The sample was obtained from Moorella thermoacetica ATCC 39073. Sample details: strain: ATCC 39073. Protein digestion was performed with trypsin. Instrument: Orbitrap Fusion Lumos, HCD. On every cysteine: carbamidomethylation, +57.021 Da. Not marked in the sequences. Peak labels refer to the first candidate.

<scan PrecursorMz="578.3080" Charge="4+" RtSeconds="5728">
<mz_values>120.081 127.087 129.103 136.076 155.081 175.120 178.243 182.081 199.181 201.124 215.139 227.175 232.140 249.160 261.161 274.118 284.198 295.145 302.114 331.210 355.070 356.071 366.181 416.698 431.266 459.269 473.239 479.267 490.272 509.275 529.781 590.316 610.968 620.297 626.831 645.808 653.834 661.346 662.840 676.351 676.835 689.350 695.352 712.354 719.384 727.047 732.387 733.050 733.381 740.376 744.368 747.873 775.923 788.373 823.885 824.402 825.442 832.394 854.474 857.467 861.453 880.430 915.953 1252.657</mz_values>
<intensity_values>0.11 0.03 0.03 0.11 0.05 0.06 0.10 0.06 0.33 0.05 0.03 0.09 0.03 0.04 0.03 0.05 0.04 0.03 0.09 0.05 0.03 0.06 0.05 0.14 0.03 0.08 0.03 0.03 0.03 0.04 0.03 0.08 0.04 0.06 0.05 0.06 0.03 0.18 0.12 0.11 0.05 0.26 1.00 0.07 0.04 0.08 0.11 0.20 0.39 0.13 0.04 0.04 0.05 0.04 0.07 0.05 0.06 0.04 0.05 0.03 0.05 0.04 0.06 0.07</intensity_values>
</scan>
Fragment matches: 175.120 -> y(1) +R, 232.140 -> y(2) +G, 331.210 -> y(3) +V, 459.269 -> y(4) +Q, 590.316 -> y(5) +M, 661.346 -> y(6) +A, 732.387 -> y(7) +A, 788.373 -> y(15)++, 823.885 -> y(16)++ +A, 880.430 -> y(17)++ +L, 915.953 -> y(18)++ +A, 610.968 -> y(18)+++, 695.352 -> y(21)+++ +GPV, 733.050 -> y(22)+++ +I, 227.175 -> b(2) +II, 284.198 -> b(3) +G, 1252.657 -> b(13), 626.831 -> b(13)++, 676.351 -> b(14)++ +V, 733.381 -> b(15)++ +N, 825.442 -> b(17)++ +IA, 199.181 -> a(2), 127.087 -> GP-CO internal, 155.081 -> GP internal
ID: IIGPVALAIGDHGVNIAAMQVGR + a calcium ion in place of two protons (+37.947 Da) (site open)
Est. probability: 0.90
Precursor neutral mass: 2309.203 Da